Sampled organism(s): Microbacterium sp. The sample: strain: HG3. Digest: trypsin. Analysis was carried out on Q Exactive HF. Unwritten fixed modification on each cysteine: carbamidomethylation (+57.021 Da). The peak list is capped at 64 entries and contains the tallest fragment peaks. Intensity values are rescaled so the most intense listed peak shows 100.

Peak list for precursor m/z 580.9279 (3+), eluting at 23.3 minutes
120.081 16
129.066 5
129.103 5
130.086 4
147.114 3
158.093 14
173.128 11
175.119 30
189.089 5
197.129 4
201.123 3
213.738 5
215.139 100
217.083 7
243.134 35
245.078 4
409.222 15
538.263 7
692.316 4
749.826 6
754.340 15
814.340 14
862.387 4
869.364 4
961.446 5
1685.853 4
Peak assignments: 175.119 y1+ +R, 409.222 y3+ +SF, 538.263 y4+ +E, 754.340 y6+ +SE, 869.364 y7+ +D, 692.316 y12++, 749.826 y13++ +D, 814.340 y14++ +E, 243.134 b2+ +IE, 158.093 y1-NH3+, 215.139 a2+, 189.089 internal DT-CO, 217.083 internal DT, 245.078 internal ED, 120.081 immonium F
Possible peptides:
  IEDTDAARDSEESFR, probability 0.99
Mods: none; Molecular formula: C70H109N21O31; Calculated mass: 1739.7598 Da; Precursor mass error: +1.2 ppm; Cleavages seen: 8 of 14; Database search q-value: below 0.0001; Protein: Glutamate--tRNA ligase (gltX, A0A4Y4B246); Residues: 54-68; Observed mass: 1739.762 Da